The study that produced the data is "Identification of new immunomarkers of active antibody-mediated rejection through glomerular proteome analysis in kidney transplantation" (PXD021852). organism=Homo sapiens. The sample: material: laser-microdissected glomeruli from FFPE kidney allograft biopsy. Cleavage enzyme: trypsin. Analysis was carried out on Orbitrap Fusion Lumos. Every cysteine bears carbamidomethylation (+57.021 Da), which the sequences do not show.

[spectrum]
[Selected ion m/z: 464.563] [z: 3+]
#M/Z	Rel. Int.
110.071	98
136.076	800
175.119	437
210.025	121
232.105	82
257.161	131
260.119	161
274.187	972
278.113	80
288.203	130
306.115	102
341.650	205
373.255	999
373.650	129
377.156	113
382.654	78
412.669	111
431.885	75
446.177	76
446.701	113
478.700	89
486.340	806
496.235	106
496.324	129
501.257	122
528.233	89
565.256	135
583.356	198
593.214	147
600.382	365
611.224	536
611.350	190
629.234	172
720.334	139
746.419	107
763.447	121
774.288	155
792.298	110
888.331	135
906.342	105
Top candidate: EQHSM[Oxidation]YNLVVR
Confidence: very high
Next best: none
Modified residues: oxidation on M5
Elemental formula: C59H94N18O19S
Share of listed intensity explained: 73%
Bonds covered: 6 of 10
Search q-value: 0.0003
Precursor neutral mass: 1390.667 Da
Peak identities:
m/z 175.119: y1
m/z 274.187: y2
m/z 373.255: y3
m/z 486.340: y4
m/z 600.382: y5
m/z 763.447: y6
m/z 629.234: b5
m/z 792.298: b6
m/z 906.342: b7
m/z 257.161: y2-NH3
m/z 583.356: y5-NH3
m/z 746.419: y6-NH3
m/z 377.156: b3-H2O
m/z 611.224: b5-H2O
m/z 306.115: b5-H2O++
m/z 774.288: b6-H2O
m/z 888.331: b7-H2O
m/z 278.113: int(YN)
m/z 110.071: immonium H
m/z 136.076: immonium Y